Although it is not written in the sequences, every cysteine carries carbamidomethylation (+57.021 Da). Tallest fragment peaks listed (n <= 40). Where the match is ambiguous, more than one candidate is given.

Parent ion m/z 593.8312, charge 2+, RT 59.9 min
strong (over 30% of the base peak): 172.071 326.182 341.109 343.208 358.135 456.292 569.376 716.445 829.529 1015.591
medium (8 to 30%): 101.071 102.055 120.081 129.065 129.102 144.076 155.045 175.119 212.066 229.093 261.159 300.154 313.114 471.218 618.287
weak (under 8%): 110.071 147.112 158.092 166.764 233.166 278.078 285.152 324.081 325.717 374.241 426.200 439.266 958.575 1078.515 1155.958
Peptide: (carb)-QGEIFLLPAR
Confidence: high, 99%
Protein's organism: Homo sapiens
Order taken from the database: P8-A9
Ions assigned:
101.07,Q immonium
102.06,E immonium
120.08,F immonium
144.08,a(1)
158.09,y(1)-NH3
172.07,b(1)
175.12,y(1)
212.07,b(2)-NH3
229.09,b(2)
233.17,internal-IF-CO
261.16,internal-IF
300.15,internal-GEI
326.18,y(3)-NH3
341.11,b(3)-NH3
343.21,y(3)
358.14,b(3)
374.24,internal-IFL
439.27,y(4)-NH3
456.29,y(4)
471.22,b(4)
569.38,y(5)
618.29,b(5)
716.45,y(6)
829.53,y(7)
958.58,y(8)
1015.59,y(9)

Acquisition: This sample is of Homo sapiens origin. Experimental condition: clinical group: histologically normal; time: adult; material: liver; extract: basic reversed-phase peptide fractionation; method: basic reversed-phase fractionation, LTQ Orbitrap Velos; fraction: 19. Digest: trypsin. Method used for fragmentation: HCD.